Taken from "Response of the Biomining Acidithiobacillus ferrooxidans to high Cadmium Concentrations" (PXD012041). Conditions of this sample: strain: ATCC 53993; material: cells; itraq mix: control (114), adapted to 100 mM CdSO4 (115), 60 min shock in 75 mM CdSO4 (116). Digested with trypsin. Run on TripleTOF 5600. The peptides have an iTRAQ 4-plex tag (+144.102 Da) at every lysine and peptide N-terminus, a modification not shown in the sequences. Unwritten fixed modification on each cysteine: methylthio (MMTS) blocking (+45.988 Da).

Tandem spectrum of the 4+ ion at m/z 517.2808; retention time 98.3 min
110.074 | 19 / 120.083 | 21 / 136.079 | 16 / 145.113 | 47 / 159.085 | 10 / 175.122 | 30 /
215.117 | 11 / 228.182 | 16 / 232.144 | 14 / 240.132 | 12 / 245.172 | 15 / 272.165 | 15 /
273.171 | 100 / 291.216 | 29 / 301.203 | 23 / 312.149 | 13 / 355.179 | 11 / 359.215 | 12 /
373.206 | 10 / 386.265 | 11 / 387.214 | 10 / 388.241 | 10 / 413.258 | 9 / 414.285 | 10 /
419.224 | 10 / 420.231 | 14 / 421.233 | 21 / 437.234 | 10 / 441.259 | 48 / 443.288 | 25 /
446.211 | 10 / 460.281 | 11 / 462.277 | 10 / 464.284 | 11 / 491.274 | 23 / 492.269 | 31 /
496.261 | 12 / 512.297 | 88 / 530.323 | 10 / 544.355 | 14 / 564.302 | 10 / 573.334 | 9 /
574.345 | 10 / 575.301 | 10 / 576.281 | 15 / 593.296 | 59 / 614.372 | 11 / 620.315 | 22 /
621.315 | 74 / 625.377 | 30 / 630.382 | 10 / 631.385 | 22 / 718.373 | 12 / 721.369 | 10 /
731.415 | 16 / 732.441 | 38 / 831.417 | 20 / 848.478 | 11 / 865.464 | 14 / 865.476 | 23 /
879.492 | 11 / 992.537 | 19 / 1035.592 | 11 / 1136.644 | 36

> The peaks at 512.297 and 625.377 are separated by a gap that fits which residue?
Gap 113.080: leucine or isoleucine (L/I), residue mass 113.084.

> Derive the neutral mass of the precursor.
2065.094 Da, i.e. (m/z − 1.00728) × 4.

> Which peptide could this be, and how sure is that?
QPAALCGVTGIKPTYGR
Estimated confidence: firm

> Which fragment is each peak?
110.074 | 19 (unassigned) / 120.083 | 21 (unassigned) / 136.079 | 16 (unassigned) / 145.113 | 47 (unassigned) / 159.085 | 10 (unassigned) / 175.122 | 30 (y1) /
215.117 | 11 (y2-NH3) / 228.182 | 16 (unassigned) / 232.144 | 14 (y2) / 240.132 | 12 (unassigned) / 245.172 | 15 (a1) / 272.165 | 15 (unassigned) /
273.171 | 100 (b1) / 291.216 | 29 (unassigned) / 301.203 | 23 (unassigned) / 312.149 | 13 (unassigned) / 355.179 | 11 (unassigned) / 359.215 | 12 (unassigned) /
373.206 | 10 (unassigned) / 386.265 | 11 (unassigned) / 387.214 | 10 (unassigned) / 388.241 | 10 (unassigned) / 413.258 | 9 (a3) / 414.285 | 10 (unassigned) /
419.224 | 10 (unassigned) / 420.231 | 14 (unassigned) / 421.233 | 21 (unassigned) / 437.234 | 10 (unassigned) / 441.259 | 48 (b3) / 443.288 | 25 (unassigned) /
446.211 | 10 (unassigned) / 460.281 | 11 (unassigned) / 462.277 | 10 (unassigned) / 464.284 | 11 (unassigned) / 491.274 | 23 (unassigned) / 492.269 | 31 (unassigned) /
496.261 | 12 (y4) / 512.297 | 88 (b4) / 530.323 | 10 (unassigned) / 544.355 | 14 (unassigned) / 564.302 | 10 (unassigned) / 573.334 | 9 (unassigned) /
574.345 | 10 (unassigned) / 575.301 | 10 (y5-H2O) / 576.281 | 15 (y5-NH3) / 593.296 | 59 (y5) / 614.372 | 11 (unassigned) / 620.315 | 22 (unassigned) /
621.315 | 74 (unassigned) / 625.377 | 30 (b5) / 630.382 | 10 (unassigned) / 631.385 | 22 (unassigned) / 718.373 | 12 (unassigned) / 721.369 | 10 (y12^2+) /
731.415 | 16 (unassigned) / 732.441 | 38 (unassigned) / 831.417 | 20 (unassigned) / 848.478 | 11 (y6-NH3) / 865.464 | 14 (unassigned) / 865.476 | 23 (unassigned) /
879.492 | 11 (unassigned) / 992.537 | 19 (unassigned) / 1035.592 | 11 (y8) / 1136.644 | 36 (y9)

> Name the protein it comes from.
Glutamyl-tRNA(Gln) amidotransferase subunit A (gatA, A0A2W1K098), residues 180 to 196.

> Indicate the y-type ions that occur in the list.
y1, y2, y4, y5, y8, y9 and y12.